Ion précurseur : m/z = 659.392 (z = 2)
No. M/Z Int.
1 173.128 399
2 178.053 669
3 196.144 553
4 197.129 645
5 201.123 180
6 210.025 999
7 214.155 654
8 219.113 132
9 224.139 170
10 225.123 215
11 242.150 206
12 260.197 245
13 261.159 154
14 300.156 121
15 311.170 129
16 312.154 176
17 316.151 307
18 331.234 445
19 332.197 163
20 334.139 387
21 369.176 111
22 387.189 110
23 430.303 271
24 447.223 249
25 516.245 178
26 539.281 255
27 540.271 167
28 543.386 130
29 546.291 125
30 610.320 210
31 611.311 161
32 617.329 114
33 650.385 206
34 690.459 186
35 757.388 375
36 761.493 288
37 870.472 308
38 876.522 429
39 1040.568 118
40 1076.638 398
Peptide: QLSLDAFLVALK, probability 99%
PTMs: none; Theoretical neutral mass: 1316.7704 Da; Bond coverage: 8 of 11; Organism: Homo sapiens; Precursor neutral mass: 1316.769 Da; Residues whose order the peaks leave open: Q1-L2, S3-L4, L11-K12
Peak assignments: 214.155 -> a2; 331.234 -> y3; 876.522 -> y8; 173.128 -> internal LS-CO; 1076.638 -> y10; 334.139 -> internal DAF; 757.388 -> b7-H2O; 870.472 -> b8-H2O; 316.151 -> internal SLD; 761.493 -> y7; 430.303 -> y4; 539.281 -> b5-H2O; 447.223 -> internal LDAF; 260.197 -> y2; 225.123 -> b2-NH3; 610.320 -> b6-H2O; 650.385 -> precursor-H2O++; 242.150 -> b2; 690.459 -> y6; 201.123 -> internal LS; 312.154 -> b3-NH3; 224.139 -> b2-H2O; 540.271 -> b5-NH3; 332.197 -> internal AFL; 611.311 -> b6-NH3; 261.159 -> internal FL; 219.113 -> internal AF; 543.386 -> y5; 311.170 -> b3-H2O; 300.156 -> internal LDA; 1040.568 -> b10-H2O; 387.189 -> internal SLDA

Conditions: Organism: Homo sapiens. Conditions of this sample: strain: HEK-293; material: cells; method: Q Exactive shotgun LC-MS/MS. Peptides were fragmented with HCD.